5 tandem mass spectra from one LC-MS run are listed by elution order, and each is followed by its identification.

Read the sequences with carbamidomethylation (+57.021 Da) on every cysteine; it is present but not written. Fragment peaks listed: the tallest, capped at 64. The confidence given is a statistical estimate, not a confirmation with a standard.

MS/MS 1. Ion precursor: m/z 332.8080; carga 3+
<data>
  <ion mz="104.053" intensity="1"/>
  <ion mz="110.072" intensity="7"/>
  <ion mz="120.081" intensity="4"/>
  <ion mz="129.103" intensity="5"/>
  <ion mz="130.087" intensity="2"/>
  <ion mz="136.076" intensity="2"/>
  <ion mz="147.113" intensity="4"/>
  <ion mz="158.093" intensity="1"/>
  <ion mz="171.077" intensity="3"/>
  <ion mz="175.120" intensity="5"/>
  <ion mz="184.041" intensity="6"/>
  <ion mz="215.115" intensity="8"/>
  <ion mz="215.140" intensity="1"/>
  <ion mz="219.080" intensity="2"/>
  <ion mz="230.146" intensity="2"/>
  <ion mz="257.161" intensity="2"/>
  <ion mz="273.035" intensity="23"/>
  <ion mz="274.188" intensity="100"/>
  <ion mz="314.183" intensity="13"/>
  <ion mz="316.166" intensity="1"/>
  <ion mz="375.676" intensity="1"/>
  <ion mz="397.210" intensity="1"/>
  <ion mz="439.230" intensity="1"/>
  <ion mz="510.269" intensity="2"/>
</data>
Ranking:
  DMDTHSYK, 90%
Error: +0.3 ppm
Order not shown by the fragments: D1-M2, D3-H5, S6-Y7
Ions assigned:
104.053,immonium M
110.072,immonium H
129.103,y1-18
130.087,y1-17
136.076,immonium Y
147.113,y1
219.080,a2
375.676,y6(2+)
397.210,y3

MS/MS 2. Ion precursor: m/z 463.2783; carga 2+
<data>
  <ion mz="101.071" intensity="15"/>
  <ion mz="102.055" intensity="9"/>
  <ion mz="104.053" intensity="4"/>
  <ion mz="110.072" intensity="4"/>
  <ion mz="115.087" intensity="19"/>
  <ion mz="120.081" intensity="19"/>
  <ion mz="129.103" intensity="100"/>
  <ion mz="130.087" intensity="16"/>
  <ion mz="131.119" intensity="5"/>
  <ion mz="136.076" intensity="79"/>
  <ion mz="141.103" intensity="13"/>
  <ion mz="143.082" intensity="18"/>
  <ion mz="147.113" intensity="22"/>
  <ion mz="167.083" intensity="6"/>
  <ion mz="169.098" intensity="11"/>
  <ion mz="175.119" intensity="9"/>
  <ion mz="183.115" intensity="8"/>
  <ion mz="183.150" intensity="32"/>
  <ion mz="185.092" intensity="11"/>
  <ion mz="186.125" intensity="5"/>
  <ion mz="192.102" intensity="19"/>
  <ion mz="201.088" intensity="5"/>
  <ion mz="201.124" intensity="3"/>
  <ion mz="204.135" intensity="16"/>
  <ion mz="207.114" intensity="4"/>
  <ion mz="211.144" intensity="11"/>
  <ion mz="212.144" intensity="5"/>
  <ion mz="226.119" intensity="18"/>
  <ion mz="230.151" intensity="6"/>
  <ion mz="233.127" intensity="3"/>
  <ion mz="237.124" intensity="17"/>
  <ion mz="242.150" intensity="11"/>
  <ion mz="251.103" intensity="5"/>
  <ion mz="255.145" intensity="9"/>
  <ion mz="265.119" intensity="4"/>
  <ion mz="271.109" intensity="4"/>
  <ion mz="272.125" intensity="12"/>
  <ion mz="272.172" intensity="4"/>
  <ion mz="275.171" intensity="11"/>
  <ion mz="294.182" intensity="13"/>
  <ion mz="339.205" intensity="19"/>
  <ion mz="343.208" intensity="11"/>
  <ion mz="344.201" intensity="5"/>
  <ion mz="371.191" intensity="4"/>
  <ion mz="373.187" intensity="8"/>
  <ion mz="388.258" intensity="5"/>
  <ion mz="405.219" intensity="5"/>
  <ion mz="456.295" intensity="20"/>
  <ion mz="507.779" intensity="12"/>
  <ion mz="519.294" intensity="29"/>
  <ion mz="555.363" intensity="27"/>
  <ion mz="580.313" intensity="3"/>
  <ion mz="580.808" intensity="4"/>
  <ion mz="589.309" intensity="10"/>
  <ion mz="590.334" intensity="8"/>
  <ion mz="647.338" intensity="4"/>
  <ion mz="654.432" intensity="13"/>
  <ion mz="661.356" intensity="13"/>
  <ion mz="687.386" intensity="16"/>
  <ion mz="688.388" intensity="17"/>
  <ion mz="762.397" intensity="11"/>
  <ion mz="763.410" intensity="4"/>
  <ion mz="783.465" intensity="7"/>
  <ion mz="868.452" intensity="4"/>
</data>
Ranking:
  AAEVVLAPR, 99%
Error: +3.0 ppm
Order not shown by the fragments: none
Ions assigned:
102.055,immonium E
115.087,a2
143.082,b2
175.119,y1
255.145,y2-17
272.125,b3
272.172,y2
343.208,y3
371.191,b4
456.295,y4
555.363,y5
654.432,y6

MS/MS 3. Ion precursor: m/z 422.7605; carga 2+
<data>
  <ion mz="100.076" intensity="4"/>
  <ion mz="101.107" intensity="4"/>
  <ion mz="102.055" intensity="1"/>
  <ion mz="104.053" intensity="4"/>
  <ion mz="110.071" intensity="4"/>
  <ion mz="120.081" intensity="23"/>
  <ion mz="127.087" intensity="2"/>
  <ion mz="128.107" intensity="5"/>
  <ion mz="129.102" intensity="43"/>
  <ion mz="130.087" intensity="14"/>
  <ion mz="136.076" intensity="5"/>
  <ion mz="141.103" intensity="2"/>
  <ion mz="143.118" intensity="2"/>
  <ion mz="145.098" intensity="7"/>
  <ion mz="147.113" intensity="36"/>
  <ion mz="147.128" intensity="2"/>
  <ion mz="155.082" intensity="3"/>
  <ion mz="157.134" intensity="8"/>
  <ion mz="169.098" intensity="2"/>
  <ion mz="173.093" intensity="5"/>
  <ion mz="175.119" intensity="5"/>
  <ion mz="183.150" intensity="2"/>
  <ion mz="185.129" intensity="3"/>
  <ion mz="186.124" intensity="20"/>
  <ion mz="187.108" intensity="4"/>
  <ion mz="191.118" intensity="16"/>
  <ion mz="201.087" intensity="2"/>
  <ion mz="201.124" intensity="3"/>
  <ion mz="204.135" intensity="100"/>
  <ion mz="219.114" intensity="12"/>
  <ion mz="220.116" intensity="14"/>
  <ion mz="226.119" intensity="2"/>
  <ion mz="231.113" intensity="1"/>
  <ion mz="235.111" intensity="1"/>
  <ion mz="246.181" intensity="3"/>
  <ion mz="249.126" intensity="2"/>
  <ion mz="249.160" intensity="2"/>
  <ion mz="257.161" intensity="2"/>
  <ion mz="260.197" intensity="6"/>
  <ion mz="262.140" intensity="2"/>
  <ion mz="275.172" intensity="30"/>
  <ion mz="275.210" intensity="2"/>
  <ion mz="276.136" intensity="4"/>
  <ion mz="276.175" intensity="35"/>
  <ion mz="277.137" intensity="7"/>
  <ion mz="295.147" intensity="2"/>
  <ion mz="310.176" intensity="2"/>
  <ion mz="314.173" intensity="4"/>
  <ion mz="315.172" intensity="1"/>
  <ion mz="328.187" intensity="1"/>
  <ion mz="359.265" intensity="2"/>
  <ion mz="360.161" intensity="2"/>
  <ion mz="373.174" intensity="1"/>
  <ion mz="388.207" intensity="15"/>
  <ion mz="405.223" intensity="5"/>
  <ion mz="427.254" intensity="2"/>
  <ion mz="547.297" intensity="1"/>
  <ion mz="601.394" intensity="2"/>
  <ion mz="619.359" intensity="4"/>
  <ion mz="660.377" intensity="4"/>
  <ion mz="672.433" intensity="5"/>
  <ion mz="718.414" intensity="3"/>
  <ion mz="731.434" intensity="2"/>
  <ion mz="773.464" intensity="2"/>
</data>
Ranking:
  ATAELLVK, 99%
Error: -0.1 ppm
Protein: 3-hydroxyacyl-CoA dehydrogenase type-2 (732961, Q1HPX9)
Order not shown by the fragments: A1-T2
Ions assigned:
101.107,immonium K
102.055,immonium E
129.102,y1-18
130.087,y1-17
145.098,a2
147.113,y1
155.082,b2-18
173.093,b2
226.119,b3-18
246.181,y2
359.265,y3
373.174,b4
601.394,y5
672.433,y6

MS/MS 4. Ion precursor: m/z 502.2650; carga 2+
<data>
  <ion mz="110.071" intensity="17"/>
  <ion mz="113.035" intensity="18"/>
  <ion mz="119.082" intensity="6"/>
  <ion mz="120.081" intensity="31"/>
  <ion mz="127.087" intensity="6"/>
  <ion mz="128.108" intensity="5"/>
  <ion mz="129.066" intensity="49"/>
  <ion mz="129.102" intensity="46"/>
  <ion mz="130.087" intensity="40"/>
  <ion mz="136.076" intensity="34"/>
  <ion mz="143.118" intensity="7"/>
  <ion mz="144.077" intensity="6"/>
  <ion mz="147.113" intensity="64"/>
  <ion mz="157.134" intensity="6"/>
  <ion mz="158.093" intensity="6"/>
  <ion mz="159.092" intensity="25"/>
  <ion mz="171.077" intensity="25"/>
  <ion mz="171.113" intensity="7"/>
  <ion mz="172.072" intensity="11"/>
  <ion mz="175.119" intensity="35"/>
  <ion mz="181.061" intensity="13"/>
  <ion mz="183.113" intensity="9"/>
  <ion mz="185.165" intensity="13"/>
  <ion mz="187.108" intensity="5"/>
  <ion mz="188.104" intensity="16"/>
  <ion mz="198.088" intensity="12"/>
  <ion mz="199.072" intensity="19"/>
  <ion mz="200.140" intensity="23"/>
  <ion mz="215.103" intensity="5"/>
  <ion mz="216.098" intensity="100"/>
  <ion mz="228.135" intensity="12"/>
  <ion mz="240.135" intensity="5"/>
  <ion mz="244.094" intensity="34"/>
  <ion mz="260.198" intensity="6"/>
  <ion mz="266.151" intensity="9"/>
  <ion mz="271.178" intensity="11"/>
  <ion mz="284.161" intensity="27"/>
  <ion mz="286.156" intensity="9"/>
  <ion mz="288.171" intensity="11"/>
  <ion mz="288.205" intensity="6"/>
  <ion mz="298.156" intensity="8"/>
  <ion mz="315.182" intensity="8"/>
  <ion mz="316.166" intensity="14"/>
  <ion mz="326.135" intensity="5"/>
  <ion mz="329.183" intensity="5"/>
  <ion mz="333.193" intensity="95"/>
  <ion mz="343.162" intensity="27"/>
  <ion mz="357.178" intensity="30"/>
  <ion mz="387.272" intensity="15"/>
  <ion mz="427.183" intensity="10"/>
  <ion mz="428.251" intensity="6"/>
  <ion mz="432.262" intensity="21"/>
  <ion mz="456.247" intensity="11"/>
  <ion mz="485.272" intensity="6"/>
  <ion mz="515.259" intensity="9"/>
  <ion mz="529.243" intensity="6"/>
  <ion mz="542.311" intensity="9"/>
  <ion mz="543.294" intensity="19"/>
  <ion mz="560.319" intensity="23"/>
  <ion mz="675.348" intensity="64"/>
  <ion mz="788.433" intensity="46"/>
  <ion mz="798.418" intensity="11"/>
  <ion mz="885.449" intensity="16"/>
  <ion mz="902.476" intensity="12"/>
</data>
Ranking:
  TNIDQVWK, 99%
Error: +2.0 ppm
Order not shown by the fragments: none
Ions assigned:
129.102,y1-18
130.087,y1-17
147.113,y1
159.092,immonium W
188.104,a2
198.088,b2-18
199.072,b2-17
200.140,int NI-28
216.098,b2
228.135,int NI
244.094,int DQ
286.156,int VW
315.182,y2-18
316.166,y2-17
329.183,b3
333.193,y2
343.162,int NID
357.178,int IDQ
427.183,b4-17
432.262,y3
456.247,int IDQV
529.243,int DQVW
542.311,y4-18
543.294,y4-17
560.319,y4
675.348,y5
788.433,y6
885.449,y7-17
902.476,y7

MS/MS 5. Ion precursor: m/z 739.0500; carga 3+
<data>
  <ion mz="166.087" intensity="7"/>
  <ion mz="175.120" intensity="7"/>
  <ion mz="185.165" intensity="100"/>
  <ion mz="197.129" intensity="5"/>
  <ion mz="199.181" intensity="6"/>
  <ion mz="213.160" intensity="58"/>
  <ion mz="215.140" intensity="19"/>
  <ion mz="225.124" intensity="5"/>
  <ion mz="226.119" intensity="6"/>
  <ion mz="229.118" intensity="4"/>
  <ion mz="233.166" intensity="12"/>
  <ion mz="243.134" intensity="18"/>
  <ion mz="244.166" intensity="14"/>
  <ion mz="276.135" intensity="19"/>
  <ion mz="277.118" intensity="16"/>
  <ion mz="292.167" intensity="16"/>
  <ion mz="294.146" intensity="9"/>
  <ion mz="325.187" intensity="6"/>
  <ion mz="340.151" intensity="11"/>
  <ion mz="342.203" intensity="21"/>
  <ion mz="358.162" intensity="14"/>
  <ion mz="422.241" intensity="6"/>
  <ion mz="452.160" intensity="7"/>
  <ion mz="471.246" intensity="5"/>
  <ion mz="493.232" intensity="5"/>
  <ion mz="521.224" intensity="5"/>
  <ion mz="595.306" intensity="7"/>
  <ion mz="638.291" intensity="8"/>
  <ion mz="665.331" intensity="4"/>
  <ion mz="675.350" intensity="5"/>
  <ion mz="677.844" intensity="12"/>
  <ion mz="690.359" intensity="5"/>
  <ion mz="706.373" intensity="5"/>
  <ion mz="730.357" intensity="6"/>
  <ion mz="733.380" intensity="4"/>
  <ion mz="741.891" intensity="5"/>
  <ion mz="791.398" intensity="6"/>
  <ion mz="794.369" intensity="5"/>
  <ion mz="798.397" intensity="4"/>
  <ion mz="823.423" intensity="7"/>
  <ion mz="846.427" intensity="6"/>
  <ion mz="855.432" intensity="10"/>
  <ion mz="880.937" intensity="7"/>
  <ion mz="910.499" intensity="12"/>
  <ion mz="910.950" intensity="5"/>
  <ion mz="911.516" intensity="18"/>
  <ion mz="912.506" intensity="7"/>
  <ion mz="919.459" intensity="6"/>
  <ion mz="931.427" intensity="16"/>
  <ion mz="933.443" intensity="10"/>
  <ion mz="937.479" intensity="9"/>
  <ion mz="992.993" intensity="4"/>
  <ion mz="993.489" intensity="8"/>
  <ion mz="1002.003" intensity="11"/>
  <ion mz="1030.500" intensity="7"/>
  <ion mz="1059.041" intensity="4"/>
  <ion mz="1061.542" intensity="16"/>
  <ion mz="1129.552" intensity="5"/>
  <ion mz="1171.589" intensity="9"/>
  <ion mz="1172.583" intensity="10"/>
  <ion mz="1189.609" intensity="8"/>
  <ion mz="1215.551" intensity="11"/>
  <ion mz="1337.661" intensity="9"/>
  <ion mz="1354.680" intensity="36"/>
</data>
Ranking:
  VLELDYKPQVVHENEKQF, 99%
Error: -1.8 ppm
Protein: Beta-ureidopropionase (100329149, D2Y5R5)
Order not shown by the fragments: V1-L2, P8-V10, N14-E15
Ions assigned:
166.087,y1
185.165,a2
213.160,b2
215.140,int LE-28
225.124,int LE-18
226.119,int PQ
229.118,int LD
243.134,int LE
276.135,y2-18
277.118,y2-17
292.167,int YK
294.146,y2
325.187,int PQV
340.151,int ELD-18
342.203,b3
358.162,int ELD
422.241,y3
471.246,int LELD
521.224,int ELDY
665.331,y5
677.844,y11(2+)
690.359,int PQVVHE
733.380,b6
741.891,y12(2+)
794.369,y6
823.423,y13(2+)
880.937,y14(2+)
931.427,y7
937.479,y15(2+)
992.993,y16-18(2+)
993.489,y16-17(2+)
1002.003,y16(2+)
1030.500,y8
1337.661,y11-17
1354.680,y11

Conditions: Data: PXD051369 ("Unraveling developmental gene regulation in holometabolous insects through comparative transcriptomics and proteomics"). The specimen is from Bombyx mori. Conditions of this sample: material: whole animal; time: pupa, day 3 post-pupation; stage: pupa. The digestion used trypsin. Mass spectrometer Orbitrap Exploris 480, fragmentation HCD.